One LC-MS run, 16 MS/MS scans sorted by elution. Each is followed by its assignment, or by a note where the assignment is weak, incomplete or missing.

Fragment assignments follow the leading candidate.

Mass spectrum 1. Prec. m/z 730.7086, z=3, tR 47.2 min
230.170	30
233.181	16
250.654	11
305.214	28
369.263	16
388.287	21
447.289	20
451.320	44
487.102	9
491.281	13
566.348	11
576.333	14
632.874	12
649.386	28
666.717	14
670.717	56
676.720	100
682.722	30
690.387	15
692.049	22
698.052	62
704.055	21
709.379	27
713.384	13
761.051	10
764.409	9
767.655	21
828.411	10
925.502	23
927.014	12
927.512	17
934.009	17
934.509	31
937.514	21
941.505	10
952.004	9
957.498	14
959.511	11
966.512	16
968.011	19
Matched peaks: 451.320 is y1, 566.348 is y2, 713.384 is y3, 828.411 is y4, 369.263 is b1^2+, 649.386 is y3-CH4SO, 764.409 is y4-CH4SO, 447.289 is b3-H3PO4^2+, 576.333 is b5-H3PO4^2+, 632.874 is b6-H3PO4^2+, 690.387 is b7-H3PO4^2+, 698.052 is precursor-H3PO4^3+, 709.379 is precursor-CH4SO^3+, 305.214 is cleaved tag
Likeliest peptide: [+304.2071]-K[+304.2071]SS[+79.9663]EELDM[+15.9949]DK[+304.2071] (80%); alternatively [+304.2071]-K[+304.2071]S[+79.9663]SEELDM[+15.9949]DK[+304.2071] (20%)
Measured neutral mass: 2189.104 Da

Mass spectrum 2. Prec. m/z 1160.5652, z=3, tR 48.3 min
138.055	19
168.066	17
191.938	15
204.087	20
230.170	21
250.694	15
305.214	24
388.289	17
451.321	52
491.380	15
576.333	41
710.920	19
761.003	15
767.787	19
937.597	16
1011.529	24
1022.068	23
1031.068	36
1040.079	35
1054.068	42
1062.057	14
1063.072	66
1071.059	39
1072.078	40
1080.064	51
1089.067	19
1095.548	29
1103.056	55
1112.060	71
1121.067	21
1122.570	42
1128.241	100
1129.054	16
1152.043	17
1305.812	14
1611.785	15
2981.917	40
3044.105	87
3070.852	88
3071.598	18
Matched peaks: 451.321 is y1, 1011.529 is y6, 937.597 is b3, 1305.812 is b7, 1122.570 is y7-NH3, 305.214 is cleaved tag
Likeliest peptide: [+304.2071]-AEK[+304.2071]PSALNS[+79.9663]EEETHEQSTEQDK[+304.2071] (30%); alternatively [+304.2071]-AEK[+304.2071]PSALNSEEET[+79.9663]HEQSTEQDK[+304.2071] (20%); alternatively [+304.2071]-AEK[+304.2071]PS[+79.9663]ALNSEEETHEQSTEQDK[+304.2071] (10%)
Measured neutral mass: 3478.674 Da

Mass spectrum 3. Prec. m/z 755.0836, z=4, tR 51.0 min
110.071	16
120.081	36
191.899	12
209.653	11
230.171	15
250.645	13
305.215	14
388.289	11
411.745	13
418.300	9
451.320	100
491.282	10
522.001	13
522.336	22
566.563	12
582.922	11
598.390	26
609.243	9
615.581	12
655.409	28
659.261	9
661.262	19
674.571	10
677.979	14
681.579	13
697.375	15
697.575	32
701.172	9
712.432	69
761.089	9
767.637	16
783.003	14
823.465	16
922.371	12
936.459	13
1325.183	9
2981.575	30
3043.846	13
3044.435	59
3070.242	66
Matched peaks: 451.320 is y1, 598.390 is y2, 655.409 is y3, 712.432 is y4, 922.371 is b13^2+, 823.465 is y5-NH3, 110.071 is imm. H, 120.081 is imm. F, 305.215 is cleaved tag
Likeliest peptide: [+304.2071]-RSSTS[+79.9663]S[+79.9663]DHFSASEC[+57.0215]SSQGGFK[+304.2071] (10%); alternatively [+304.2071]-RS[+79.9663]STSS[+79.9663]DHFSASEC[+57.0215]SSQGGFK[+304.2071] (10%); alternatively [+304.2071]-RSS[+79.9663]TSS[+79.9663]DHFSASEC[+57.0215]SSQGGFK[+304.2071] (10%); alternatively [+304.2071]-RS[+79.9663]STS[+79.9663]SDHFSASEC[+57.0215]SSQGGFK[+304.2071] (5%)
Measured neutral mass: 3016.305 Da

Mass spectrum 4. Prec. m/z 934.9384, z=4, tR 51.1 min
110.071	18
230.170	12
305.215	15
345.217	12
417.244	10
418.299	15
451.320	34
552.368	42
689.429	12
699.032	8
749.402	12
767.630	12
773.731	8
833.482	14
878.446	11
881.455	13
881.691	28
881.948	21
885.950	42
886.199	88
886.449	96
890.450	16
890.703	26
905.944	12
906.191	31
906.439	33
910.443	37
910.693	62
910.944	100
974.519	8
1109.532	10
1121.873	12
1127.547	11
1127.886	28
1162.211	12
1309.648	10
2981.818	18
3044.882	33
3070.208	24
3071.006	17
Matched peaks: 451.320 is y1, 552.368 is y2, 689.429 is y3, 345.217 is y3^2+, 833.482 is y5, 417.244 is y5^2+, 418.299 is b1, 749.402 is b4, 878.446 is b5, 1109.532 is b8, 1309.648 is b10, 974.519 is b13-H3PO4^2+, 910.443 is precursor-H3PO4^4+, 110.071 is imm. H, 305.215 is cleaved tag, 910.693 is precursor-H3PO4^4+ iso1, 910.944 is precursor-H3PO4^4+ iso2
Likeliest peptide: [+304.2071]-ISEDESSGLSHK[+304.2071]S[+79.9663]GS[+79.9663]GEMTSEGSHTK[+304.2071] (35%); alternatively [+304.2071]-ISEDESSGLSHK[+304.2071]S[+79.9663]GSGEMTS[+79.9663]EGSHTK[+304.2071] (30%); alternatively [+304.2071]-ISEDESSGLSHK[+304.2071]S[+79.9663]GSGEMT[+79.9663]SEGSHTK[+304.2071] (10%)
Measured neutral mass: 3735.724 Da

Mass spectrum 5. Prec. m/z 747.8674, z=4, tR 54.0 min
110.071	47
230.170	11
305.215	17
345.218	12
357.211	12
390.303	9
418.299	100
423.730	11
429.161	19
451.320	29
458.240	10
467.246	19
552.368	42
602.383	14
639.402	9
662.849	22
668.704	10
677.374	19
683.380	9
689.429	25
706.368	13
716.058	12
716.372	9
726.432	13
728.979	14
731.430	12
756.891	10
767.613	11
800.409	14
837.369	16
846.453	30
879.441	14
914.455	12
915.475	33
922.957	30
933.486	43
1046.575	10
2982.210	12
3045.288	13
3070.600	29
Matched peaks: 451.320 is y1, 552.368 is y2, 689.429 is y3, 345.218 is y3^2+, 418.299 is b1, 602.383 is b3, 731.430 is b4, 846.453 is b5, 933.486 is b6, 1046.575 is b7, 662.849 is y9-H3PO4^2+, 706.368 is y10-H3PO4^2+, 756.891 is y11-H3PO4^2+, 800.409 is y12-H3PO4^2+, 879.441 is y14-H3PO4^2+, 922.957 is y15-H3PO4^2+, 915.475 is b6-H2O, 390.303 is a1, 429.161 is int. PSED, 110.071 is imm. H, 305.215 is cleaved tag
Likeliest peptide: [+304.2071]-LPSEDSLSSASTSHS[+79.9663]ENSVHTK[+304.2071] (60%); alternatively [+304.2071]-LPSEDSLSSASTSHSENS[+79.9663]VHTK[+304.2071] (35%)
Measured neutral mass: 2987.440 Da

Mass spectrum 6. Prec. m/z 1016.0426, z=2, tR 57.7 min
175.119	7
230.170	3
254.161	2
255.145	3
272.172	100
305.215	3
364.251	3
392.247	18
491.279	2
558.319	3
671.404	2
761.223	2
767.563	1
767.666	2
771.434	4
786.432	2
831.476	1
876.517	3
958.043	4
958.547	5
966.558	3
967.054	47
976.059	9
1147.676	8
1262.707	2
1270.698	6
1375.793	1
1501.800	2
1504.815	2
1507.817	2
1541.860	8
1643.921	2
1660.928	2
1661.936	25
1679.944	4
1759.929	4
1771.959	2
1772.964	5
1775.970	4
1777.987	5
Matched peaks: 175.119 is y1, 272.172 is y2, 1147.676 is y7, 1262.707 is y8, 1375.793 is y9, 392.247 is b1, 1759.929 is b10, 254.161 is y2-H2O, 255.145 is y2-NH3, 1541.860 is y11-H3PO4, 771.434 is y11-H3PO4^2+, 558.319 is b3-H3PO4, 671.404 is b4-H3PO4, 786.432 is b5-H3PO4, 1661.936 is b10-H3PO4, 831.476 is b10-H3PO4^2+, 364.251 is a1, 967.054 is precursor-H3PO4^2+, 305.215 is cleaved tag
Likeliest peptide: [+304.2071]-SPS[+79.9663]IDSIQK[+304.2071]DPR (99%)
Calculated mass: 2030.0695 Da
Precursor mass error: +0.6 ppm
Share of listed intensity explained: 77%
Measured neutral mass: 2030.071 Da
Order taken from the database: P2-S3, S6-D10

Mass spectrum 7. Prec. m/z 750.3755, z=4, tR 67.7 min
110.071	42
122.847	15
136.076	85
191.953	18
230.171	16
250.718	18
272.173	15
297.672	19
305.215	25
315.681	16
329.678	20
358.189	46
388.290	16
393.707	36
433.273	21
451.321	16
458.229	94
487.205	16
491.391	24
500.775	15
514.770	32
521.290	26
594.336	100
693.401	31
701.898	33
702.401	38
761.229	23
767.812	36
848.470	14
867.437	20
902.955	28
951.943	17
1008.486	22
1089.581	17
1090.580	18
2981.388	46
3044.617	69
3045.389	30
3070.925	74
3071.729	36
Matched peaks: 272.173 is y2, 594.336 is y5, 297.672 is y5^2+, 693.401 is y6, 433.273 is b1, 521.290 is b7^2+, 902.955 is b15-NH3^2+, 110.071 is imm. H, 136.076 is imm. Y, 305.215 is cleaved tag
Likeliest peptide: [+304.2071]-QHSLPSSEHLGTDGALY[+79.9663]QVPPQPR (55%)
Measured neutral mass: 2997.473 Da

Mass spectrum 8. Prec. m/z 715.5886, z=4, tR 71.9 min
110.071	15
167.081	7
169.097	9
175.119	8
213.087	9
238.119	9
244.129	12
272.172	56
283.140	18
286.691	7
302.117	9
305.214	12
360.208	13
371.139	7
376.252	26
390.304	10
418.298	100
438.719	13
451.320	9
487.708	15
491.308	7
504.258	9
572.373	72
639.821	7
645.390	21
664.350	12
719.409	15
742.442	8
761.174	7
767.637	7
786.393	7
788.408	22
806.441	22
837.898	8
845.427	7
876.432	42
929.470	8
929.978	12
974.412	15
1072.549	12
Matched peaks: 175.119 is y1, 272.172 is y2, 974.412 is y8, 487.708 is y8^2+, 418.298 is b1, 572.373 is b3, 719.409 is b4, 806.441 is b5, 664.350 is y6-H3PO4, 876.432 is y8-H3PO4, 438.719 is y8-H3PO4^2+, 1072.549 is y10-H3PO4, 742.442 is b5-CH4SO, 390.304 is a1, 169.097 is int. PA, 213.087 is int. PD, 283.140 is int. PAN, 302.117 is int. PGM[+15.9949], 110.071 is imm. H, 305.214 is cleaved tag
Likeliest peptide: [+304.2071]-LPGM[+15.9949]SPANPSLHS[+79.9663]PVPDVSHS[+79.9663]PR (65%); alternatively [+304.2071]-LPGM[+15.9949]SPANPSLHS[+79.9663]PVPDVS[+79.9663]HSPR (10%); alternatively [+304.2071]-LPGM[+15.9949]SPANPS[+79.9663]LHSPVPDVSHS[+79.9663]PR (10%)
Measured neutral mass: 2858.325 Da

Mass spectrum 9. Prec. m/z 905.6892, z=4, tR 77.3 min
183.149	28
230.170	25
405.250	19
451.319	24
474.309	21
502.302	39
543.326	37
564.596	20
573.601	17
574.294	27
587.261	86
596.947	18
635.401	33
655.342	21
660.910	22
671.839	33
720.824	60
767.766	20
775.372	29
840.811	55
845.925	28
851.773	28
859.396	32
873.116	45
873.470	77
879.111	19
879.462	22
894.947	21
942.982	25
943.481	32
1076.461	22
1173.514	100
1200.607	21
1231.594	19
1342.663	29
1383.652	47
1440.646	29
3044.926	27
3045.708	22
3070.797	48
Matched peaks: 574.294 is y6, 775.372 is y9, 1076.461 is y12, 1173.514 is y13, 587.261 is y13^2+, 1383.652 is y15, 845.925 is y18^2+, 942.982 is y20^2+, 1440.646 is b10, 720.824 is b10^2+, 1342.663 is b10-H3PO4, 671.839 is b10-H3PO4^2+, 859.396 is b13-H2O^2+, 405.250 is int. PPPL, 502.302 is int. PPPPL, 943.481 is y20^2+ iso1
Likeliest peptide: [+304.2071]-RTSLDS[+79.9663]GHSDPPTPPPPLPLPGDEGGSPASGSR (50%); alternatively [+304.2071]-RTS[+79.9663]LDSGHSDPPTPPPPLPLPGDEGGSPASGSR (20%); alternatively [+304.2071]-RT[+79.9663]SLDSGHSDPPTPPPPLPLPGDEGGSPASGSR (10%); alternatively [+304.2071]-RTSLDSGHS[+79.9663]DPPTPPPPLPLPGDEGGSPASGSR (10%)
Measured neutral mass: 3618.728 Da

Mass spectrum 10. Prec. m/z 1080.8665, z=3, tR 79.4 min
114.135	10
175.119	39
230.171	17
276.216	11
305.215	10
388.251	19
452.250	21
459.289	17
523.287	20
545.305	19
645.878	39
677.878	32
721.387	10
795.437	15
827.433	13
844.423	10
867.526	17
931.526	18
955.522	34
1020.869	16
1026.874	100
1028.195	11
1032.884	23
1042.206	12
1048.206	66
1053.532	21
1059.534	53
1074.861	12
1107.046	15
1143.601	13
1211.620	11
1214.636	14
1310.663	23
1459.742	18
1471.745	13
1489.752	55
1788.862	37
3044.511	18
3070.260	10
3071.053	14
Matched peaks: 175.119 is y1, 545.305 is y4, 955.522 is y8, 1143.601 is y10, 1214.636 is y11, 1489.752 is y14, 1788.862 is y17, 452.250 is b1, 523.287 is b2, 721.387 is b4, 931.526 is b6, 1471.745 is y14-H2O, 1211.620 is y23-H3PO4^2+, 1310.663 is y25-H3PO4^2+, 459.289 is b2-CH4SO, 867.526 is b6-CH4SO, 677.878 is b10-H3PO4^2+, 827.433 is b13-H3PO4^2+, 1048.206 is precursor-H3PO4^3+, 1059.534 is precursor-CH4SO^3+, 1074.861 is precursor-H2O^3+, 305.215 is cleaved tag
Likeliest peptide: [+304.2071]-M[+15.9949]APTPIPTRS[+79.9663]PSDSSTASTPIAEQIER (85%)
Calculated mass: 3239.5706 Da
Precursor mass error: +2.2 ppm
Share of listed intensity explained: 59%
Measured neutral mass: 3239.578 Da
Order taken from the database: P3-T4, P5-I6, P7-S10, P11-D13, S14-T16, S18-T19, P20-E23, Q24-E26

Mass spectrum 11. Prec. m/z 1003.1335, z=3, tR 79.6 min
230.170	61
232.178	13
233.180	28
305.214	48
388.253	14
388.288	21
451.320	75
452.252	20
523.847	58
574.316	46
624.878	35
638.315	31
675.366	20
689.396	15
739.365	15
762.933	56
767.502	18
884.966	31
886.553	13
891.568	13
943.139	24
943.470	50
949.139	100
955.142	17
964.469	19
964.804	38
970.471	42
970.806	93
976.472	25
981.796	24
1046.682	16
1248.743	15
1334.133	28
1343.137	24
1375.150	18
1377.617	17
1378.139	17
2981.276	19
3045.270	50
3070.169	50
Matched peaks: 451.320 is y1, 1046.682 is y3, 523.847 is y3^2+, 1248.743 is y5, 624.878 is y5^2+, 689.396 is y6^2+, 762.933 is y7^2+, 884.966 is y9^2+, 452.252 is b1, 638.315 is b3, 739.365 is b4, 574.316 is b3-CH4SO, 675.366 is b4-CH4SO, 970.471 is precursor-H3PO4^3+, 981.796 is precursor-CH4SO^3+, 305.214 is cleaved tag, 970.806 is precursor-H3PO4^3+ iso1
Likeliest peptide: [+304.2071]-M[+15.9949]ADTS[+79.9663]SMDEDFESDYK[+304.2071]K[+304.2071] (55%); alternatively [+304.2071]-M[+15.9949]ADTSS[+79.9663]MDEDFESDYK[+304.2071]K[+304.2071] (40%)
Measured neutral mass: 3006.379 Da

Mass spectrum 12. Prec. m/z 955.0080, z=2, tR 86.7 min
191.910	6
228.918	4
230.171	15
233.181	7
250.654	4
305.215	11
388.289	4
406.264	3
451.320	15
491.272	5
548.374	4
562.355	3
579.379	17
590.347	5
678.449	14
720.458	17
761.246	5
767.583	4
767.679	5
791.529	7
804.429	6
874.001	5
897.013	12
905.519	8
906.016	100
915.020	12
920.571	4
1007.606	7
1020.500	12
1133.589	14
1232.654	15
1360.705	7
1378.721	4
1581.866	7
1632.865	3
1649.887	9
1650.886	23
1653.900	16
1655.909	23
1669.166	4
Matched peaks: 451.320 is y1, 579.379 is y2, 678.449 is y3, 791.529 is y4, 920.571 is y5, 1007.606 is y6, 720.458 is y7^2+, 562.355 is y2-NH3, 804.429 is b4-H3PO4, 1020.500 is b6-H3PO4, 1133.589 is b7-H3PO4, 1232.654 is b8-H3PO4, 1360.705 is b9-H3PO4, 906.016 is precursor-H3PO4^2+, 305.215 is cleaved tag
Likeliest peptide: [+42.0106]-T[+79.9663]MDK[+304.2071]SELVQK[+304.2071] (99%)
Calculated mass: 1907.9925 Da
Precursor mass error: +4.7 ppm
Share of listed intensity explained: 56%
Measured neutral mass: 1908.001 Da
Order taken from the database: T1-D3

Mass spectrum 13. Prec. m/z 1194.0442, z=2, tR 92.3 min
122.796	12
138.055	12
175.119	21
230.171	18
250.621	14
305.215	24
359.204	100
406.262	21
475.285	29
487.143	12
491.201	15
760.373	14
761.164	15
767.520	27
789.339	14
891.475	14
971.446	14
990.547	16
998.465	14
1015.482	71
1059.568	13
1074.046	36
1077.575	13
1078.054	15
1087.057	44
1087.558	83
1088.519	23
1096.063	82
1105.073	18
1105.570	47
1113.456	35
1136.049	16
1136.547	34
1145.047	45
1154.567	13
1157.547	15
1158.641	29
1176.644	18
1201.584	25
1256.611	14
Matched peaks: 175.119 is y1, 359.204 is y3, 1113.456 is y11, 406.262 is b1, 789.339 is b4, 1088.519 is b7, 1015.482 is y11-H3PO4, 1201.584 is y13-H3PO4, 475.285 is b2-H3PO4, 891.475 is b6-H3PO4, 971.446 is b6-H2O, 990.547 is b7-H3PO4, 1077.575 is b8-H3PO4, 1157.547 is b8-H2O, 1176.644 is b9-H3PO4, 1256.611 is b9-H2O, 1145.047 is precursor-H3PO4^2+, 305.215 is cleaved tag
Likeliest peptide: [+304.2071]-TS[+79.9663]SESIVSVPASSTSGS[+79.9663]PSR (55%); alternatively [+304.2071]-TSS[+79.9663]ESIVSVPASSTSGS[+79.9663]PSR (10%); alternatively [+304.2071]-TS[+79.9663]SESIVSVPASS[+79.9663]TSGSPSR (5%); alternatively [+304.2071]-TS[+79.9663]SESIVSVPASSTS[+79.9663]GSPSR (5%)
Measured neutral mass: 2386.074 Da

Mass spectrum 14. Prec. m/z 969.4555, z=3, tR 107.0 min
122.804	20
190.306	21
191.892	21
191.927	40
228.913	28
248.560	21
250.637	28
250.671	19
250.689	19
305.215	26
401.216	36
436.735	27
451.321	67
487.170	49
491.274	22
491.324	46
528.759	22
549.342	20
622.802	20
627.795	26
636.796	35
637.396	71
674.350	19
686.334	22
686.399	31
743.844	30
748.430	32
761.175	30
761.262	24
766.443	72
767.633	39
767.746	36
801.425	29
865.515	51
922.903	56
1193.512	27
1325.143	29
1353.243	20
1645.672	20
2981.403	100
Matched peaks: 451.321 is y1, 637.396 is y2, 766.443 is y3, 865.515 is y4, 549.342 is b2, 686.399 is b3, 801.425 is b4, 401.216 is b4^2+, 436.735 is b5^2+, 748.430 is y3-H2O, 528.759 is b7-H3PO4^2+, 636.796 is b9-H3PO4^2+, 686.334 is b10-H3PO4^2+, 743.844 is b11-H3PO4^2+, 922.903 is b14-H3PO4^2+, 305.215 is cleaved tag
Likeliest peptide: [+304.2071]-LMHDAS[+79.9663]DSEVDQDDVVEWK[+304.2071] (95%)
Calculated mass: 2905.3338 Da
Precursor mass error: +3.7 ppm
Share of listed intensity explained: 46%
Measured neutral mass: 2905.345 Da
Order taken from the database: L1-M2, S6-V15

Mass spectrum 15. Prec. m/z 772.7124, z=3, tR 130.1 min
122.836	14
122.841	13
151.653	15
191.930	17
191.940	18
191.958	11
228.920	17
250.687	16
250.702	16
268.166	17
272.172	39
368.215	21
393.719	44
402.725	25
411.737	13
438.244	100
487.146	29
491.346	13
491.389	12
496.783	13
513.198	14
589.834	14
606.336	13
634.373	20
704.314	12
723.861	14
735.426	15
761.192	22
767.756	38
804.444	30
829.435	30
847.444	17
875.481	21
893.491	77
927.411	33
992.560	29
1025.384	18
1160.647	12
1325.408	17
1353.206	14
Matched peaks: 272.172 is y2, 704.314 is y6, 1025.384 is y9, 513.198 is y9^2+, 634.373 is b3, 735.426 is b4, 893.491 is b6, 992.560 is b7, 438.244 is y4-H3PO4, 606.336 is y6-H3PO4, 927.411 is y9-H3PO4, 804.444 is b5-H2O, 875.481 is b6-H2O, 1160.647 is b9-H2O, 268.166 is int. LPG
Likeliest peptide: [+304.2071]-ESITSAVVSLPGS[+79.9663]PAPS[+79.9663]PR (90%)
Calculated mass: 2315.1136 Da
Precursor mass error: +0.8 ppm
Share of listed intensity explained: 49%
Measured neutral mass: 2315.115 Da
Order taken from the database: E1-I3, S5-A6, V8-L10, P11-S13, P14-S17, P18-R19

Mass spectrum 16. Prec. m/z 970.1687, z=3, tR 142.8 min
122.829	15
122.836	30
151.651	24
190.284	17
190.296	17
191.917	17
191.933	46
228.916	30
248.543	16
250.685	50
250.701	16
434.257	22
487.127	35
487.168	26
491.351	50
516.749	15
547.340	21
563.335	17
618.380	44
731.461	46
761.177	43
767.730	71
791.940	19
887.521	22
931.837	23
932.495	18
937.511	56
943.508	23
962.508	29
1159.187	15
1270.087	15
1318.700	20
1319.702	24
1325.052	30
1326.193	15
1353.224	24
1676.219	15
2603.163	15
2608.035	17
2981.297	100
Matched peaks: 563.335 is y6^2+, 791.940 is y10^2+, 962.508 is y13^2+, 434.257 is b1, 547.340 is b2, 618.380 is b3, 731.461 is b4, 887.521 is b6-H3PO4, 1318.700 is b18-H3PO4^2+, 937.511 is precursor-H3PO4^3+
Likeliest peptide: [+304.2071]-ELALSS[+79.9663]PEDLTQDFEELK[+304.2071]R (75%); alternatively [+304.2071]-ELALS[+79.9663]SPEDLTQDFEELK[+304.2071]R (10%)
Measured neutral mass: 2907.484 Da

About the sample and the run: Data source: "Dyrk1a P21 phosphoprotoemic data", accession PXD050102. Source organism: Mus musculus. Recorded for this sample: material: whole brain; time: postnatal day 21; extract: phosphopeptide immunoaffinity enrichment. The proteins had been digested by trypsin. The instrument in this experiment was Orbitrap Fusion; ions were fragmented by HCD.